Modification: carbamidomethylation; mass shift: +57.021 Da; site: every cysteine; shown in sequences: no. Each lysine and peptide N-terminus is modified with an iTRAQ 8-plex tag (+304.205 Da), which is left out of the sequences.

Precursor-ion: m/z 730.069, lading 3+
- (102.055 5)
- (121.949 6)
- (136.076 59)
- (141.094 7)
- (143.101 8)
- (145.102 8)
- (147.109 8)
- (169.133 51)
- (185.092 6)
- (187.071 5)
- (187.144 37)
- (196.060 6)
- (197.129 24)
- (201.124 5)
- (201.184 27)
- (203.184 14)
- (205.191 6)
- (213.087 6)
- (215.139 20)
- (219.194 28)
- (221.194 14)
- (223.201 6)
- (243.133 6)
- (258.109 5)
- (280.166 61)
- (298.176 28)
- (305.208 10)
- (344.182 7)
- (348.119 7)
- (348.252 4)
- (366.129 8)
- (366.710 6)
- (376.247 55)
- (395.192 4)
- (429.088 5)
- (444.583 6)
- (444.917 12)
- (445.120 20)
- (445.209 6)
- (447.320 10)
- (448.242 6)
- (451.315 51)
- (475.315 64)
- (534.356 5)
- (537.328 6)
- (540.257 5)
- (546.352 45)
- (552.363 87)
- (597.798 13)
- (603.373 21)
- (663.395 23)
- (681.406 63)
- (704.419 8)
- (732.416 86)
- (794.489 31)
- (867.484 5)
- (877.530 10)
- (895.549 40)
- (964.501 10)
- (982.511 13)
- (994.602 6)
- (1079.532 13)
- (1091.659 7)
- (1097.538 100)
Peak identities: immonium E = 102.055 | immonium Y = 136.076 | PV-CO internal = 169.133 | DP-CO internal = 185.092 | GE internal = 187.071 | TL-CO internal = 187.144 | PV internal = 197.129 | VT internal = 201.124 | DP internal = 213.087 | TL internal = 215.139 | LE internal = 243.133 | AGE internal = 258.109 | PVT-H2O internal = 280.166 | PVT internal = 298.176 | cleaved tag = 305.208 | TLE internal = 344.182 | YSD-H2O internal = 348.119 | a(1) = 348.252 | YSD internal = 366.129 | b(1) = 376.247 | a(2) = 447.320 | y(1) = 451.315 | b(2) = 475.315 | y(2)-H2O = 534.356 | y(7)-H2O^2+ = 537.328 | b(3) = 546.352 | y(2) = 552.363 | b(4) = 603.373 | y(3)-H2O = 663.395 | y(3) = 681.406 | a(5) = 704.419 | b(5) = 732.416 | y(4) = 794.489 | y(5)-H2O = 877.530 | b(7)-H2O = 964.501 | b(7) = 982.511 | y(6) = 994.602 | b(8)-H2O = 1079.532 | y(7) = 1091.659 | b(8) = 1097.538
Suggested sequence: AVAGEYSDPVTLETK
Certainty: very strong
PTMs: only the fixed ones; Chemical formula: C83[13C]14H158N22[15N]2O32; Theoretical neutral mass: 2187.1884 Da; Share of listed intensity explained: 80%; Bond coverage: 12 of 14; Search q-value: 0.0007; Protein: Fibronectin type III and SPRY domain containing 1-like (Fsd1l, A0A0G2JZ60); Protein positions: 252-266; Measured neutral mass: 2187.185 Da

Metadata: The biological material was derived from Rattus rattus. The sample was digested using trypsin. The spectra come from LTQ Orbitrap Velos, and fragmentation was by HCD.